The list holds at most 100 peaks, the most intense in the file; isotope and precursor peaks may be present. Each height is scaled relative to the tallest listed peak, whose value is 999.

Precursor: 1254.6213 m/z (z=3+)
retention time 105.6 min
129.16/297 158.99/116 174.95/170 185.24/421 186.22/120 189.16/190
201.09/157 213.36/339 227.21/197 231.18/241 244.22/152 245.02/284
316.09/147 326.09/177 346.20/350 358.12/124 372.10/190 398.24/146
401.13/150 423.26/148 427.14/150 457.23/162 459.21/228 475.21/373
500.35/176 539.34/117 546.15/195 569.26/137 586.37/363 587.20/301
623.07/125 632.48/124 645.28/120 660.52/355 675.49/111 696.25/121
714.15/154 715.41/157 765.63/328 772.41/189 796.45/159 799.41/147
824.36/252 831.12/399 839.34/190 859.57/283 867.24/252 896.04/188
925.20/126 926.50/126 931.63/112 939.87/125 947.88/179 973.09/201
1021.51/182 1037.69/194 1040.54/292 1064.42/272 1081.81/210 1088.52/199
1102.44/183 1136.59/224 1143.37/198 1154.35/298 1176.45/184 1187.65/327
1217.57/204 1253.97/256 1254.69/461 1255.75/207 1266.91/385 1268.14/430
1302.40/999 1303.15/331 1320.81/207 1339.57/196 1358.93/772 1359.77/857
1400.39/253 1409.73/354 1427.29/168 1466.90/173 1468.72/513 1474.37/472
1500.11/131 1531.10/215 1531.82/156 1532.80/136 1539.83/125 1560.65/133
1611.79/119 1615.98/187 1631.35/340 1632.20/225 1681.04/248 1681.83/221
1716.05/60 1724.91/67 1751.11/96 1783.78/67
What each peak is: 189.16 y2 | 401.13 y4 | 500.35 y5 | 660.52 b12 2+ | 765.63 b14 2+ | 796.45 a7 | 824.36 b7 | 831.12 b15 2+ | 859.57 b16 2+ | 926.50 y9-H2O | 1064.42 b30 3+ | 1187.65 b22 2+ | 1266.91 b24 2+ | 1302.40 b25 2+ | 1358.93 b26 2+ | 1400.39 b27-H2O 2+ | 1531.10 b29 2+ | 1615.98 y31 2+ | 1631.35 b31 2+ | 1681.04 b32 2+
Rank 1: AALFQHRPPGPFPIMGPEEEGDSAAITEDEAVLVLG selected as M+1
Probability correct: 70%
Competing matches: AALFQ(deam)HRPPGPFPIMGPEEEGDSAAITEDEAVLVLG (10%)
A deamidated peptide is hard to tell from a heavier isotope of the unmodified one.

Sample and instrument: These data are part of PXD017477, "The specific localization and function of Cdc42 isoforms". The sample material stems from Homo sapiens. GFP-Trap pull-down from transfected HEK cell lysates, on-bead trypsin/LysC digestion, C18 StageTip desalting; nanoLC C18 50 cm, 100 min gradient, Orbitrap Fusion with HCD and ion-trap MS/MS; Sequest HT/Proteome Discoverer search results (.msf). For digestion, trypsin was used. Setup: Orbitrap Fusion, HCD. Fragment m/z values are accurate only to about 0.5.